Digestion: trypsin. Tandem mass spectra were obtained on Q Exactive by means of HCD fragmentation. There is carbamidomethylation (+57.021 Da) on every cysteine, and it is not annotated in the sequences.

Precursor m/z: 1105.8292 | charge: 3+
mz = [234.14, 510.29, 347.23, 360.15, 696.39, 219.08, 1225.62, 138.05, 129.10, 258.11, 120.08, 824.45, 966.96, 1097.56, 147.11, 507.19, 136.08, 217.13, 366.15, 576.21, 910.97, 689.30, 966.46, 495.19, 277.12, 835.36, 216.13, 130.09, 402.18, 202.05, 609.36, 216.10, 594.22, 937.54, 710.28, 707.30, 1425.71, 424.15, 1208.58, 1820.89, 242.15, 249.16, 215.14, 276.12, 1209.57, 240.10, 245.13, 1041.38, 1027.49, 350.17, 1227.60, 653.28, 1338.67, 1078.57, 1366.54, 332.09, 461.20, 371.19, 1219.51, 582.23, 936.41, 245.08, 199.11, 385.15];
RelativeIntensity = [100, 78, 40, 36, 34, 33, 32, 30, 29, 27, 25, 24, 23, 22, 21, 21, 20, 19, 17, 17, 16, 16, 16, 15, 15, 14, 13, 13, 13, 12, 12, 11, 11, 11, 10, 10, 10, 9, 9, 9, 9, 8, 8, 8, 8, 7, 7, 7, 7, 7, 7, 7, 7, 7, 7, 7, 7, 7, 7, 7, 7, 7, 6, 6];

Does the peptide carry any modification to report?
Yes. Reportable: oxidation on M2 and oxidation on M16.

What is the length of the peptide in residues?
28 residues long.

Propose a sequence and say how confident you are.
1. AM(ox)FESQSEDELTPFDM(ox)SIQCIQSVYISK: near certain, 99%

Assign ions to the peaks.
m/z 234.14: y2
m/z 510.29: y4
m/z 347.23: y3
m/z 360.15: internal-PFD
m/z 696.39: y6
m/z 219.08: b2
m/z 1225.62: y10
m/z 129.10: y1-H2O
m/z 120.08: immonium F
m/z 824.45: y7
m/z 966.96: y16++ 13C
m/z 1097.56: y9
m/z 147.11: y1
m/z 507.19: internal-PFDM(ox)
m/z 136.08: immonium Y
m/z 217.13: internal-PF-CO
m/z 366.15: b3
m/z 966.46: y16++
m/z 495.19: b4
m/z 277.12: internal-FE
m/z 216.13: y2-H2O
m/z 130.09: y1-NH3
m/z 402.18: internal-IQC
m/z 609.36: y5
m/z 216.10: internal-SQ
m/z 594.22: internal-PFDM(ox)S
m/z 937.54: y8
m/z 710.28: b6
m/z 707.30: internal-PFDM(ox)SI
m/z 424.15: internal-M(ox)FE
m/z 1208.58: y10-NH3
m/z 242.15: internal-IQ
m/z 215.14: internal-LT
m/z 245.13: internal-PF
m/z 1041.38: b9
m/z 350.17: internal-SVY
m/z 1366.54: b12-H2O
m/z 461.20: internal-TPFD
m/z 1219.51: b11-CH4SO
m/z 582.23: b5
m/z 245.08: internal-ED
m/z 199.11: internal-TP

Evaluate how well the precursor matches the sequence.
Calculated m/z: 1105.8296; error: -0.3 ppm.

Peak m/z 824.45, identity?
The peak at m/z 824.45 is the ion y7, which here means the last 7 residues (QSVYISK), charge 1+.